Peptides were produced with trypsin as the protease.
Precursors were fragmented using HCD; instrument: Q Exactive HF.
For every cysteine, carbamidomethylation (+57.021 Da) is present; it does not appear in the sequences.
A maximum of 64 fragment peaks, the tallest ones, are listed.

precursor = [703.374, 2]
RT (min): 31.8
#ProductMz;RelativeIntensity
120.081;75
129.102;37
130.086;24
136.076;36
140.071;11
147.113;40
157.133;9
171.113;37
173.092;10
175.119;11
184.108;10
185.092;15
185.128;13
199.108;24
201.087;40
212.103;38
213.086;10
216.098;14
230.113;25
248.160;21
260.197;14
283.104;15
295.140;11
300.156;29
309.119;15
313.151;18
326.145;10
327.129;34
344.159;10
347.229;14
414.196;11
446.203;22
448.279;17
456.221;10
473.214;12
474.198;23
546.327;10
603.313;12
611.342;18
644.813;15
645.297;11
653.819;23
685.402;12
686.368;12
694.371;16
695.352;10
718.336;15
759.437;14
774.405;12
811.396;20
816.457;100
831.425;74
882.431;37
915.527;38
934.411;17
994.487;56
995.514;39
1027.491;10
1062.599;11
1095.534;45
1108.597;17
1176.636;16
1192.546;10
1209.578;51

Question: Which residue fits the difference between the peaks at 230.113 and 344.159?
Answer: The spacing of 114.046 matches asparagine (N), whose residue mass is 114.043.

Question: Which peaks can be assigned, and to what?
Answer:
mz,ion
147.113,y1 +K
248.160,y2 +T
546.327,y5 +NAI
759.437,y8 +GGV
816.457,y9 +G
915.527,y10 +V
1062.599,y11 +F
1176.636,y12 +N
230.113,b2 +QT
344.159,b3 +N
129.102,y1-H2O
130.086,y1-NH3
212.103,b2-H2O
213.086,b2-NH3
326.145,b3-H2O
327.129,b3-NH3
473.214,b4-H2O
474.198,b4-NH3
1027.491,b11-H2O
694.371,parent-H2O²⁺
120.081,immonium F

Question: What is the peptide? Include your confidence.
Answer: QTNFVGGGVNAITK (0.99)

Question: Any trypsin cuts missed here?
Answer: Zero missed sites.

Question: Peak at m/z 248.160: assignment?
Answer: That peak, m/z 248.160, is y2: the last 2 residues (TK), charge 1+.